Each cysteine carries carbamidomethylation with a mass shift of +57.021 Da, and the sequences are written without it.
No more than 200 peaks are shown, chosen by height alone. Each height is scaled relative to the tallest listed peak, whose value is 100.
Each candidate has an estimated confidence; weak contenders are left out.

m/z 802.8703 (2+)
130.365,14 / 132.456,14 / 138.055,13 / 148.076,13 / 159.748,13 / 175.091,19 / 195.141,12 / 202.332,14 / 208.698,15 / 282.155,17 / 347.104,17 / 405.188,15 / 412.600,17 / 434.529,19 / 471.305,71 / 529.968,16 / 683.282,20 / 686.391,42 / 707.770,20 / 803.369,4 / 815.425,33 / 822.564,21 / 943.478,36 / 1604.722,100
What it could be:
- MADESQQESQPARK, probability 0.90
Mods: none | Molecular formula: C63H105N21O26S | Calculated monoisotopic mass: 1603.7260 Da | Precursor error: +0.0 ppm | Bonds covered: 4 of 13 | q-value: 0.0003 | From protein: Uncharacterized protein LOC100577682 (100577682, A0A7M7GA32) | Residues the ladder does not order: M1-Q6, S9-Q10, P11-K14
Interpreted peaks:
mz,ion
471.305,y4
686.391,y6
815.425,y7
943.478,y8
175.091,a2

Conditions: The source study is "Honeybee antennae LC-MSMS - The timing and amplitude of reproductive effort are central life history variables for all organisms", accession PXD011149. Source species: Apis mellifera. Enzyme used for proteolysis: trypsin. Mass spectrometer: Q Exactive.